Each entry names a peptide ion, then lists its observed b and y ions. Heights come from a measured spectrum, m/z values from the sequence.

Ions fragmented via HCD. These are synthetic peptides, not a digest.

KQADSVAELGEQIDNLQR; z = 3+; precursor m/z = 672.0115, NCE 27
<pre>
175.119 : 20 <y1>
257.161 : 3 <b2>
303.178 : 19 <y2>
315.166 : 3 <b6++>
328.198 : 3 <b3>
350.685 : 5 <b7++>
379.711 : 4 <y6++>
415.206 : 11 <b8++>
416.262 : 11 <y3>
443.225 : 5 <b4>
443.741 : 8 <y7++>
471.748 : 9 <b9++>
500.259 : 14 <b10++>
508.262 : 2 <y8++>
530.305 : 26 <y4>
536.773 : 3 <y9++>
564.780 : 10 <b11++>
593.315 : 11 <y10++>
628.810 : 9 <b12++>
629.325 : 34 <b6>
645.331 : 100 <y5>
685.352 : 5 <b13++>
700.362 : 28 <b7>
742.889 : 2 <y13++>
758.416 : 66 <y6>
799.886 : 2 <b15++>
829.405 : 84 <b8>
856.429 : 7 <b16++>
886.474 : 47 <y7>
942.489 : 35 <b9>
999.511 : 20 <b10>
1015.517 : 16 <y8>
1072.538 : 40 <y9>
1128.553 : 15 <b11>
1185.622 : 5 <y10>
1256.612 : 10 <b12>
1314.665 : 2 <y11>
</pre>

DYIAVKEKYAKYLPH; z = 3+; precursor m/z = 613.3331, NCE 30
<pre>
156.077 : 21 <y1>
253.130 : 59 <y2>
279.098 : 64 <b2>
329.190 : 8 <y5++>
364.708 : 4 <y6++>
366.214 : 5 <y3>
392.182 : 20 <b3>
446.240 : 11 <y7++>
463.219 : 15 <b4>
510.287 : 8 <y8++>
529.277 : 11 <y4>
562.287 : 7 <b5>
638.856 : 35 <y10++>
655.361 : 7 <b11++>
657.372 : 11 <y5>
688.390 : 29 <y11++>
723.909 : 100 <y12++>
728.409 : 15 <y6>
780.451 : 50 <y13++>
793.435 : 10 <b13++>
819.425 : 6 <b7>
841.961 : 8 <b14++>
891.472 : 12 <y7>
1019.567 : 6 <y8>
</pre>

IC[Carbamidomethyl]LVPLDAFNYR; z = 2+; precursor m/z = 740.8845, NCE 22
<pre>
274.122 : 25 <b2>
387.206 : 56 <b3>
486.274 : 52 <b4>
498.251 : 4 <y8++>
547.785 : 2 <y9++>
599.294 : 1 <y4>
670.331 : 3 <y5>
684.342 : 3 <y11++>
785.358 : 2 <y6>
995.495 : 100 <y8>
1094.563 : 10 <y9>
1207.647 : 11 <y10>
</pre>

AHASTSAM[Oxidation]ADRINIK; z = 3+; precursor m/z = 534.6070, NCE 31
<pre>
147.113 : 23 <y1>
209.103 : 100 <b2>
244.166 : 1 <y4++>
260.197 : 7 <y2>
280.140 : 24 <b3>
322.216 : 5 <y5++>
367.172 : 3 <b4>
374.240 : 3 <y3>
387.166 : 2 <b8++>
487.324 : 1 <y4>
488.766 : 1 <y8++>
524.284 : 3 <y9++>
555.252 : 3 <b6>
558.249 : 2 <b11++>
567.800 : 7 <y10++>
614.791 : 3 <b12++>
618.324 : 10 <y11++>
626.289 : 4 <b7>
643.425 : 3 <y5>
661.840 : 37 <y12++>
671.812 : 18 <b13++>
697.359 : 99 <y13++>
728.354 : 5 <b14++>
758.452 : 2 <y6>
765.888 : 2 <y14++>
829.489 : 6 <y7>
976.524 : 3 <y8>
</pre>

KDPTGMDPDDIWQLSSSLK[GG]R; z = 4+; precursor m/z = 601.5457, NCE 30
<pre>
175.119 : 13 <y1>
244.129 : 17 <b2>
309.190 : 3 <y4++>
341.182 : 3 <b3>
352.706 : 6 <y5++>
373.163 : 5 <b7++>
396.222 : 7 <y6++>
417.257 : 14 <y2>
442.230 : 13 <b4>
452.764 : 9 <y7++>
499.251 : 58 <b5>
516.793 : 4 <y8++>
530.341 : 15 <y3>
536.716 : 3 <b10++>
553.621 : 11 <y13+++>
609.833 : 25 <y9++>
617.373 : 28 <y4>
630.292 : 42 <b6>
666.375 : 4 <y10++>
704.405 : 52 <y5>
723.889 : 9 <y11++>
745.319 : 84 <b7>
781.402 : 7 <y12++>
791.437 : 100 <y6>
829.928 : 59 <y13++>
887.442 : 8 <y14++>
904.521 : 61 <y7>
957.398 : 3 <b9>
1032.580 : 25 <y8>
1072.425 : 19 <b10>
1185.509 : 6 <b11>
1218.659 : 16 <y9>
</pre>